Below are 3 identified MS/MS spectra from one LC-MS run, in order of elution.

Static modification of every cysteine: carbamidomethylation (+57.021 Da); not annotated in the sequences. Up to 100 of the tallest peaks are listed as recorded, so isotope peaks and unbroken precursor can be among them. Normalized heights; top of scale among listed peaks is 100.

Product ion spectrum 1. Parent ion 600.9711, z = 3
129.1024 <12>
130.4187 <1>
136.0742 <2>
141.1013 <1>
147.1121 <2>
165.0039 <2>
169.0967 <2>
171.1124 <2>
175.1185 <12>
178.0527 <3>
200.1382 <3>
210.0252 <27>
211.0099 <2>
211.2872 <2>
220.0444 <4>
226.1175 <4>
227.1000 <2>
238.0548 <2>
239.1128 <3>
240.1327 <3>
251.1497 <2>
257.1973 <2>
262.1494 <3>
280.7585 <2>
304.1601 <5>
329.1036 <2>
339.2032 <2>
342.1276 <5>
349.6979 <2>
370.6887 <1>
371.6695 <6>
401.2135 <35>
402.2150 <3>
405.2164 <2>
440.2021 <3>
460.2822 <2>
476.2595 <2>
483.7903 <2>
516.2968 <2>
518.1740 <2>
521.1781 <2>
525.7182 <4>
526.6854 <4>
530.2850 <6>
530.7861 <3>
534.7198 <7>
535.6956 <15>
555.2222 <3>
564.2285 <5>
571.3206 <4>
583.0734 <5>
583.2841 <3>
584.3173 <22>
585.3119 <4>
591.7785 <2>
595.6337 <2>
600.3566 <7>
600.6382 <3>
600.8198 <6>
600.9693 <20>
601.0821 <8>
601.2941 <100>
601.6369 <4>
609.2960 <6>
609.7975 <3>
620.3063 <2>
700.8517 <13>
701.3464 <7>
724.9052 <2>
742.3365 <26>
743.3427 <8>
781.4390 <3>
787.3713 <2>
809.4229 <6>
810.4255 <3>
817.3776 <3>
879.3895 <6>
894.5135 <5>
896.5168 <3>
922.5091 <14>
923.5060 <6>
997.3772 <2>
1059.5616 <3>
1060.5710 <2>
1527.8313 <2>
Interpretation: LARQDPQLHPEDPER
Chance of being right: 99%
Lower-ranked matches: none in contention
Annotated peaks: 175.1185: y1, 226.1175: int. PQ, 227.1000: int. PE, 251.1497: int. LH, 304.1601: y2, 339.2032: int. PQL, 342.1276: int. PED, 371.6695: y6++, 401.2135: y3, 402.2150: y3 13C, 405.2164: b7++, 440.2021: y7++, 476.2595: int. PQLH, 530.2850: b9++, 530.7861: b9++ 13C, 584.3173: b5, 600.9693: precursor+++, 609.2960: y10++, 609.7975: y10++ 13C, 700.8517: b12++, 742.3365: y6, 743.3427: y6 13C, 809.4229: b7, 810.4255: b7 13C, 879.3895: y7, 894.5135: a8, 922.5091: b8, 923.5060: b8 13C, 1059.5616: b9, 1060.5710: b9 13C

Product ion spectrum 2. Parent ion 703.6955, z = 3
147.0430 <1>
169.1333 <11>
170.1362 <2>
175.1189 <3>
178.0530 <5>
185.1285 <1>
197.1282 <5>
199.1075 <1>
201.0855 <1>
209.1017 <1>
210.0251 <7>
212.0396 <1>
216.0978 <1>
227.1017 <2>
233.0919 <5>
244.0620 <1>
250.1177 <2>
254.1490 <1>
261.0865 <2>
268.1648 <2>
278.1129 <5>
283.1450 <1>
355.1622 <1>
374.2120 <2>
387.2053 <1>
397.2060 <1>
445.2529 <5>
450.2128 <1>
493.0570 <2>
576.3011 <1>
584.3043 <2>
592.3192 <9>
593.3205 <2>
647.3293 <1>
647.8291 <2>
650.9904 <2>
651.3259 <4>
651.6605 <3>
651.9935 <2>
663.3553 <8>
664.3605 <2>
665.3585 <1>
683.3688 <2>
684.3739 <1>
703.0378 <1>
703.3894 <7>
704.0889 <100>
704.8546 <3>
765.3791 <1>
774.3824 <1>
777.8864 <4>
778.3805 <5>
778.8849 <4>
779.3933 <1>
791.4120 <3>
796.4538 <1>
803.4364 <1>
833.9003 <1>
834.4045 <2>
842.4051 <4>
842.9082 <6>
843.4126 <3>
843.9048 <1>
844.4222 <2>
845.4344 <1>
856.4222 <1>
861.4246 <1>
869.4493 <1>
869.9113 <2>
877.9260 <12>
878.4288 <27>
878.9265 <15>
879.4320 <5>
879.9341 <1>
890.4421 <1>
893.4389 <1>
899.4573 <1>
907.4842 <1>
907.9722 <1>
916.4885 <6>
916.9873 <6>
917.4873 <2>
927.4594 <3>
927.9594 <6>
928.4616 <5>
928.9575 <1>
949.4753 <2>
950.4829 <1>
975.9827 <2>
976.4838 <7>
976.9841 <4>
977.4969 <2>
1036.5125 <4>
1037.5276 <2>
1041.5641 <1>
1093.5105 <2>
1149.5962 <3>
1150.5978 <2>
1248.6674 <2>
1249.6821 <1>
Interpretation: YNPEQTKVLSASQAFAAQR
Chance of being right: 99%
Lower-ranked matches: none in contention
Annotated peaks: 175.1189: y1, 250.1177: a2, 261.0865: b2-NH3, 278.1129: b2, 355.1622: int. PEQ, 374.2120: y3, 445.2529: y4, 584.3043: int. PEQTK, 592.3192: y5, 593.3205: y5 13C, 651.3259: b12-NH3++, 663.3553: y6, 664.3605: y6 13C, 665.3585: y6 13C2, 683.3688: int. PEQTKV, 684.3739: int. PEQTKV 13C, 774.3824: y7-NH3, 791.4120: y7, 803.4364: y15++, 907.4842: y17-H2O++, 907.9722: y17-NH3++, 916.4885: y17++, 916.9873: y17++ 13C, 917.4873: y17++ 13C2, 949.4753: y9, 950.4829: y9 13C, 1036.5125: y10, 1149.5962: y11, 1150.5978: y11 13C, 1248.6674: y12

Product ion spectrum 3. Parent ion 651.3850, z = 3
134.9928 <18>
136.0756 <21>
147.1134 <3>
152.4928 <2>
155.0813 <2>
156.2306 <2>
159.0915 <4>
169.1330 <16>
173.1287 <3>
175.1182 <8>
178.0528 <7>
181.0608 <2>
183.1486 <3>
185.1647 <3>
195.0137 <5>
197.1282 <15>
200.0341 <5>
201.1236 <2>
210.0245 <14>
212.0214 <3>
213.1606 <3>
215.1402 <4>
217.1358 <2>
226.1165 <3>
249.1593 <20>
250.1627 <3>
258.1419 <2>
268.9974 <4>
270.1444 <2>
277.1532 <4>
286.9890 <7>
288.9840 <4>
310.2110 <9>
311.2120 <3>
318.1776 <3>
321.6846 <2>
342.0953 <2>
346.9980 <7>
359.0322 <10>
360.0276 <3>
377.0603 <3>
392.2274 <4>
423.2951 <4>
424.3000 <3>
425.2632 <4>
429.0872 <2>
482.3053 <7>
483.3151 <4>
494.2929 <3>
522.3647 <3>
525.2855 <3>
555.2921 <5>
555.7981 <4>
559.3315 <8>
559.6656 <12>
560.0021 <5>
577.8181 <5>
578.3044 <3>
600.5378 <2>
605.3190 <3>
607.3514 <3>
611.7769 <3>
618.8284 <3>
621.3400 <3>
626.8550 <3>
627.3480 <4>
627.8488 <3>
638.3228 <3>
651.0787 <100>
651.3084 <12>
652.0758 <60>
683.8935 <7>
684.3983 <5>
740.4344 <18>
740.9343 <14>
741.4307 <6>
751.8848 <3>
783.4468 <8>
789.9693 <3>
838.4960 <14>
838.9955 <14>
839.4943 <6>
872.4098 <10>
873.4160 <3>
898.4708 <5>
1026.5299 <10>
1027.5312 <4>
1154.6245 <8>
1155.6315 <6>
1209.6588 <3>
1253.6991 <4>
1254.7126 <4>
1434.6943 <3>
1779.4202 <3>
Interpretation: LYPVLLVKQDGSTIHIR
Chance of being right: 99%
Lower-ranked matches: none in contention
Annotated peaks: 136.0756: imm. Y, 175.1182: y1, 249.1593: a2, 250.1627: a2 13C, 277.1532: b2, 310.2110: int. PVL, 311.2120: int. PVL 13C, 392.2274: y7++, 423.2951: int. PVLL, 425.2632: y3, 522.3647: int. PVLLV, 559.3315: y15+++, 559.6656: y15+++ 13C, 560.0021: y15+++ 13C2, 577.8181: y10++, 627.3480: y11++, 627.8488: y11++ 13C, 683.8935: y12++, 684.3983: y12++ 13C, 740.4344: y13++, 740.9343: y13++ 13C, 741.4307: y13++ 13C2, 783.4468: y7, 789.9693: y14++, 838.4960: y15++, 838.9955: y15++ 13C, 839.4943: y15++ 13C2, 898.4708: y8, 1026.5299: y9, 1027.5312: y9 13C, 1154.6245: y10, 1155.6315: y10 13C, 1253.6991: y11, 1254.7126: y11 13C

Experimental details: Species listed for the study: Homo sapiens and Mus musculus. Proteins were proteolysed with trypsin. Tandem mass spectra were obtained on Q Exactive.